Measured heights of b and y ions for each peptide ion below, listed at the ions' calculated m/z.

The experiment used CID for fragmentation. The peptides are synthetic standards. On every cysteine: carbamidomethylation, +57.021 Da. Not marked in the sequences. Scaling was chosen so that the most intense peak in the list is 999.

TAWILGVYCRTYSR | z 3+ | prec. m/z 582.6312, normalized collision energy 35
173.092 21 b(2)
175.119 4 y(1)
213.111 1 y(3)^2
262.151 3 y(2)
341.685 8 y(5)^2
359.171 78 b(3)
421.701 16 y(6)^2
425.214 7 y(3)
472.255 69 b(4)
503.232 43 y(7)^2
526.262 103 y(4)
552.766 40 y(8)^2
610.816 3 b(10)^2
637.819 339 y(10)^2
642.361 7 b(6)
661.340 5 b(11)^2
682.363 4 y(5)
694.361 317 y(11)^2
741.429 11 b(7)
786.387 9 b(13)^2
787.401 999 y(12)^2
822.919 17 y(13)^2
842.394 1 y(6)
904.493 4 b(8)
1005.457 8 y(7)
1064.523 1 b(9)
1161.547 1 y(9)

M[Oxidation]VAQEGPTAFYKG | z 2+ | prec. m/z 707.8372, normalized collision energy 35
204.134 34 y(2)
247.111 182 b(2)
318.148 265 b(3)
367.198 277 y(3)
392.205 3 y(7)^2
420.716 8 y(8)^2
446.207 139 b(4)
485.237 3 y(9)^2
514.266 577 y(4)
549.267 27 y(10)^2
575.249 453 b(5)
584.785 66 y(11)^2
585.303 248 y(5)
632.271 110 b(6)
634.320 24 y(12)^2
670.321 27 b(12)^2
686.351 38 y(6)
729.324 10 b(7)
783.404 300 y(7)
830.371 78 b(8)
840.425 999 y(8)
901.408 386 b(9)
969.468 481 y(9)
1048.477 377 b(10)
1097.526 487 y(10)
1168.563 684 y(11)
1211.540 381 b(11)
1267.632 19 y(12)

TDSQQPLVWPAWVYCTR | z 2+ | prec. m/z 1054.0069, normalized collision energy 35
304.114 1 b(3)
432.173 12 b(4)
436.197 24 y(3)
560.231 101 b(5)
599.261 102 y(4)
619.792 8 y(9)^2
657.284 4 b(6)
669.327 5 y(10)^2
698.329 102 y(5)
770.368 35 b(7)
774.395 18 y(12)^2
838.424 31 y(13)^2
869.436 400 b(8)
884.408 69 y(6)
945.970 17 y(15)^2
955.445 24 y(7)
1003.483 7 y(16)^2
1055.516 2 b(9)
1152.568 9 b(10)
1223.605 31 b(11)
1238.578 999 y(9)
1337.646 92 y(10)
1409.685 44 b(12)
1450.730 15 y(11)
1508.753 46 b(13)
1547.783 340 y(12)
1671.817 12 b(14)
1675.841 12 y(13)
1803.900 1 y(14)
1831.847 4 b(15)
1932.895 4 b(16)

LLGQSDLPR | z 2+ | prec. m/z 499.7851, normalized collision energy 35
175.119 14 y(1)
227.175 238 b(2)
272.172 162 y(2)
284.197 28 b(3)
294.161 1 y(5)^2
358.190 6 y(6)^2
385.256 124 y(3)
386.701 46 y(7)^2
412.255 86 b(4)
443.243 109 y(8)^2
587.315 233 y(5)
614.314 46 b(6)
715.373 54 y(6)
727.398 83 b(7)
772.395 999 y(7)
824.451 6 b(8)
885.479 30 y(8)

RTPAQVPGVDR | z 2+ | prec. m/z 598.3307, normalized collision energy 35
175.119 180 y(1)
258.156 56 b(2)
290.146 15 y(2)
327.190 6 b(6)^2
355.209 3 b(3)
375.716 3 b(7)^2
385.711 2 y(7)^2
389.214 6 y(3)
404.227 4 b(8)^2
426.246 26 b(4)
446.236 14 y(4)
453.761 4 b(9)^2
469.756 56 y(9)^2
511.275 7 b(10)^2
520.280 26 y(10)^2
543.289 277 y(5)
554.305 116 b(5)
642.357 68 y(6)
653.373 440 b(6)
750.426 10 b(7)
770.416 39 y(7)
807.447 41 b(8)
841.453 33 y(8)
906.516 101 b(9)
938.505 431 y(9)
1021.543 999 b(10)
1039.553 326 y(10)